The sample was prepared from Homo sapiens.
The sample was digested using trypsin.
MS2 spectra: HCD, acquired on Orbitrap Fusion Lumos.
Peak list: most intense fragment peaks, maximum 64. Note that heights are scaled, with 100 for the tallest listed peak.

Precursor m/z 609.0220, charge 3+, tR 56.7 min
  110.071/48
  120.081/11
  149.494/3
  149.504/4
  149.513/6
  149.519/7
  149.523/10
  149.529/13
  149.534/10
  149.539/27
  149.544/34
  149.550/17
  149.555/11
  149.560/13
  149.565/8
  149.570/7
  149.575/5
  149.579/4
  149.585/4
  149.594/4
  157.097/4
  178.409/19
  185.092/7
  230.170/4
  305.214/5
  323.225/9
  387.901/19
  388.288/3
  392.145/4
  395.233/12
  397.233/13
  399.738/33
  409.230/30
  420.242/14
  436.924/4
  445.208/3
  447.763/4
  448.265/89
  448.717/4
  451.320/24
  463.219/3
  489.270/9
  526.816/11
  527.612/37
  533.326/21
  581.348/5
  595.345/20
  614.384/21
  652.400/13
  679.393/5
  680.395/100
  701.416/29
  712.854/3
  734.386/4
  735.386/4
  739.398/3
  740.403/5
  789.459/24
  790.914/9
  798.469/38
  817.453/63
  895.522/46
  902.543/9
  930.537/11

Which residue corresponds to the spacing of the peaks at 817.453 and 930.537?
The difference is 113.084, which corresponds to leucine or isoleucine (L/I), residue mass 113.084.

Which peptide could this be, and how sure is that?
[TMTpro]-DLFHIPPSYK[TMTpro]
Probability correct: 99%
Alternatives: none in contention

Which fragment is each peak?
110.071,immonium H
120.081,immonium F
157.097,internal PS-CO
185.092,internal PS
305.214,intact tag
399.738,y4++
409.230,b4++
420.242,b1+
445.208,internal PPSY
448.265,y5++
451.320,y1+
533.326,b2+
614.384,y2+
652.400,a3+
680.395,b3+
701.416,y3+
789.459,a4+
798.469,y4+
817.453,b4+
895.522,y5+
902.543,a5+
930.537,b5+

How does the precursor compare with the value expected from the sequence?
That is an error of +0.6 ppm, since the calculated m/z is 609.0216.